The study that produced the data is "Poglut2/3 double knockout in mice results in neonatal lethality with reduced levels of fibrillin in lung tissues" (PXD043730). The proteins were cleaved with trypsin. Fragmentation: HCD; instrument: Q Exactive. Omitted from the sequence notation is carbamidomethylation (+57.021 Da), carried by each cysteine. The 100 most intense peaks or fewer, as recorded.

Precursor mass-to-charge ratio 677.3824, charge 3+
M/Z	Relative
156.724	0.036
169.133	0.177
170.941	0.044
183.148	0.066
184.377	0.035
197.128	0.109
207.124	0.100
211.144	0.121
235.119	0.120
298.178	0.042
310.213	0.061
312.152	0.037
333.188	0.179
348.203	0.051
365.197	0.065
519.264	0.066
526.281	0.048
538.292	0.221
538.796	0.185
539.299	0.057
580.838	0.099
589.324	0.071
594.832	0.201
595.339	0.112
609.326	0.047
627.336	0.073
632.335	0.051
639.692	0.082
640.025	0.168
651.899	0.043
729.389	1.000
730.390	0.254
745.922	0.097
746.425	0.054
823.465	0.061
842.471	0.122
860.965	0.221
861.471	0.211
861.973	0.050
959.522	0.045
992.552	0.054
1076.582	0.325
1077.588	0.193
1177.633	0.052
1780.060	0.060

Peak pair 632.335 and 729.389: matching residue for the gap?
Gap of 97.054 observed, consistent with residue mass 97.053 for proline (P).

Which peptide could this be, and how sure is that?
IPVTESILTPHIPALDGTR - 0.99

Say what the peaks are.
{"169.133": "int(PV-CO)", "183.148": "a2", "197.128": "int(PV)", "207.124": "int(PH-CO)", "211.144": "b2", "235.119": "int(PH)", "298.178": "int(PVT)", "310.213": "b3", "333.188": "y3", "348.203": "int(PHI)", "365.197": "y7++", "589.324": "y11++", "594.832": "b11++", "595.339": "b11++ M+1", "609.326": "b6-H2O", "627.336": "b6", "632.335": "y6", "729.389": "y7", "730.390": "y7 M+1", "745.922": "y14++", "746.425": "y14++ M+1", "842.471": "y8", "860.965": "y16++", "861.471": "y16++ M+1", "861.973": "y16++ M+2", "1076.582": "y10", "1077.588": "y10 M+1", "1177.633": "y11"}

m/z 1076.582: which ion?
The ion y10 gives the peak at m/z 1076.582; it corresponds to the last 10 residues (PHIPALDGTR), charge 1+.